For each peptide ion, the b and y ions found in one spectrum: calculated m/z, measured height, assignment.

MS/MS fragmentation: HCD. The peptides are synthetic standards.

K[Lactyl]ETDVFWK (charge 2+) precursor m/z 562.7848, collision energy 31
<pre>
147.113; 97 <y1>
290.168; 3 <y4(2+)>
323.158; 9 <b5(2+)>
330.166; 21 <b2>
333.192; 56 <y2>
398.205; 5 <y6(2+)>
431.214; 13 <b3>
480.261; 30 <y3>
546.241; 31 <b4>
579.329; 22 <y4>
694.356; 10 <y5>
792.377; 2 <b6>
795.404; 100 <y6>
924.446; 18 <y7>
</pre>

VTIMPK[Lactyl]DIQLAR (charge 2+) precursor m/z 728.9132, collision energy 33
<pre>
175.119; 8 <y1>
201.123; 16 <b2>
246.156; 3 <y2>
314.207; 9 <b3>
359.240; 3 <y3>
445.248; 1 <b4>
458.267; 1 <y7(2+)>
487.299; 3 <y4>
506.793; 42 <y8(2+)>
572.313; 11 <y9(2+)>
600.383; 12 <y5>
715.410; 10 <y6>
915.526; 6 <y7>
1012.579; 100 <y8>
1098.586; 1 <b9>
1143.619; 26 <y9>
1256.703; 7 <y10>
1357.751; 1 <y11>
</pre>

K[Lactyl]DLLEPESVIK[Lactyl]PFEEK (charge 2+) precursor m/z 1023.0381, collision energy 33
<pre>
147.113; 7 <y1>
276.155; 4 <y2>
316.150; 57 <b2>
405.198; 5 <y3>
429.234; 96 <b3>
542.318; 15 <b4>
552.266; 4 <y4>
649.319; 100 <y5>
671.361; 9 <b5>
849.435; 33 <y6>
962.519; 14 <y7>
1061.588; 4 <y8>
1148.620; 8 <y9>
1277.662; 18 <y10>
1374.715; 67 <y11>
1503.758; 13 <y12>
1616.842; 6 <y13>
</pre>

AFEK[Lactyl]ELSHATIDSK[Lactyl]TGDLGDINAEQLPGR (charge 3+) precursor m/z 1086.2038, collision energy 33
<pre>
175.119; 21 <y1>
219.113; 9 <b2>
232.140; 3 <y2>
329.193; 100 <y3>
348.155; 4 <b3>
442.277; 26 <y4>
548.271; 4 <b4>
570.336; 20 <y5>
677.314; 6 <b5>
699.378; 16 <y6>
770.416; 17 <y7>
790.398; 7 <b6>
884.458; 41 <y8>
997.543; 31 <y9>
1014.489; 8 <b8>
1085.526; 12 <b9>
1086.543; 12 <y20(2+)>
1112.569; 14 <y10>
1169.591; 66 <y11>
1186.574; 22 <b10>
1282.675; 27 <y12>
1299.658; 13 <b11>
1397.702; 8 <y13>
1414.685; 20 <b12>
1454.723; 21 <y14>
1501.717; 14 <b13>
1519.749; 11 <y27(2+)>
1555.771; 19 <y15>
1701.833; 6 <b14>
</pre>

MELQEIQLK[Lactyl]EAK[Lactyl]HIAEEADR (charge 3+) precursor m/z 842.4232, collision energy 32
<pre>
175.119; 55 <y1>
181.095; 1 <y3(2+)>
261.090; 100 <b2>
290.146; 8 <y2>
361.183; 7 <y3>
374.174; 26 <b3>
470.728; 6 <y8(2+)>
490.226; 14 <y4>
502.233; 11 <b4>
570.786; 4 <y9(2+)>
606.304; 18 <y10(2+)>
619.268; 9 <y5>
631.276; 16 <b5>
670.826; 18 <y11(2+)>
690.305; 20 <y6>
693.353; 14 <b11(2+)>
770.884; 7 <y12(2+)>
793.411; 2 <b12(2+)>
803.389; 36 <y7>
827.426; 46 <y13(2+)>
891.455; 44 <y14(2+)>
918.482; 1 <b14(2+)>
940.448; 26 <y8>
947.997; 57 <y15(2+)>
1012.518; 56 <y16(2+)>
1018.522; 5 <b16(2+)>
1076.548; 9 <y17(2+)>
1133.090; 22 <y18(2+)>
1140.564; 17 <y9>
1197.611; 15 <y19(2+)>
1211.601; 18 <y10>
1340.644; 18 <y11>
1540.760; 11 <y12>
1653.844; 11 <y13>
1781.903; 6 <y14>
</pre>

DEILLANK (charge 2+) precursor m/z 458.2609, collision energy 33
<pre>
147.113; 17 <y1>
245.077; 100 <b2>
261.156; 44 <y2>
332.193; 52 <y3>
358.161; 17 <b3>
445.277; 51 <y4>
471.245; 3 <b4>
558.361; 55 <y5>
671.445; 30 <y6>
</pre>

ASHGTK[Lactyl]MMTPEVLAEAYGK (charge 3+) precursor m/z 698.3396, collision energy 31
<pre>
147.113; 57 <y1>
204.134; 42 <y2>
327.664; 7 <b6(2+)>
353.157; 6 <b4>
367.198; 38 <y3>
393.184; 31 <b7(2+)>
438.235; 39 <y4>
538.785; 32 <y10(2+)>
567.277; 36 <y5>
622.276; 15 <b11(2+)>
638.314; 100 <y6>
654.321; 66 <b6>
671.810; 5 <b12(2+)>
720.349; 3 <y13(2+)>
751.398; 77 <y7>
785.361; 42 <b7>
916.402; 37 <b8>
945.442; 1 <b17(2+)>
973.953; 7 <b18(2+)>
979.509; 28 <y9>
1017.449; 28 <b9>
1076.562; 81 <y10>
1114.502; 6 <b10>
1243.545; 1 <b11>
</pre>